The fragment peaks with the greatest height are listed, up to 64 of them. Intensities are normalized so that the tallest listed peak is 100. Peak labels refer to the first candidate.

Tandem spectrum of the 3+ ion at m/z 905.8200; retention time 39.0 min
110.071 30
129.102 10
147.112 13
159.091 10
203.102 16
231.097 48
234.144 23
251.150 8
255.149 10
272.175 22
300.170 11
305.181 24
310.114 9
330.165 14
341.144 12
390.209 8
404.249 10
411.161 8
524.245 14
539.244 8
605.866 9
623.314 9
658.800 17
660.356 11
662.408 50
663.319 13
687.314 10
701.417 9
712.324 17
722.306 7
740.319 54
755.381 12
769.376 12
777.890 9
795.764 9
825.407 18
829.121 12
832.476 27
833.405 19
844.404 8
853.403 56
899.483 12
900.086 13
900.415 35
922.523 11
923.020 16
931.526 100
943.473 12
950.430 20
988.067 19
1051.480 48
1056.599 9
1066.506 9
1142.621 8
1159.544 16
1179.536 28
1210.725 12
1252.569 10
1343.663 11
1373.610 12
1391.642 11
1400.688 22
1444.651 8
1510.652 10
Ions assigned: 110.071: immonium H, 129.102: y1-18, 147.112: y1, 203.102: a2, 231.097: b2, 234.144: y2, 251.150: int. HI, 305.181: y3, 310.114: int. GDH, 330.165: b3, 341.144: int. PQD, 404.249: y4, 411.161: int. TGDH, 539.244: int. PTPQD, 605.866: y11^2, 662.408: y12^2, 687.314: b13-18^2, 701.417: y7, 712.324: a7, 722.306: b7-18, 740.319: b7, 795.764: y22^3, 825.407: a8, 832.476: y15^2, 853.403: b8, 899.483: precursor-18^3, 922.523: y17-18^2, 923.020: y17-17^2, 931.526: y17^2, 943.473: b17^2, 988.067: y18^2, 1056.599: y19^2, 1142.621: y21^2, 1210.725: y11, 1391.642: b13
Sequence: TEVTGDHIPTPQDLPQRKPSLVASK at M+1 [0.90]
Modifications: none; Formula: C118H196N34O39; Monoisotopic mass: 2713.4399 Da; Intensity explained: 62%; Backbone bonds with an ion: 15 of 24; Protein: cAMP-regulated phosphoprotein 19 (ARPP19, P56211)

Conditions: In terms of species, the sample is from Homo sapiens. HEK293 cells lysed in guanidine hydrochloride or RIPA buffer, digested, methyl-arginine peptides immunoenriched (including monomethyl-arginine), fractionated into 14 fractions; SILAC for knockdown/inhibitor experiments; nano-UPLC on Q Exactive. Experimental condition: strain: HEK293; material: cells; extract: total proteome; method: SILAC labelling; fraction: 08. The enzyme used for digestion was trypsin. Tandem mass spectra were obtained by HCD.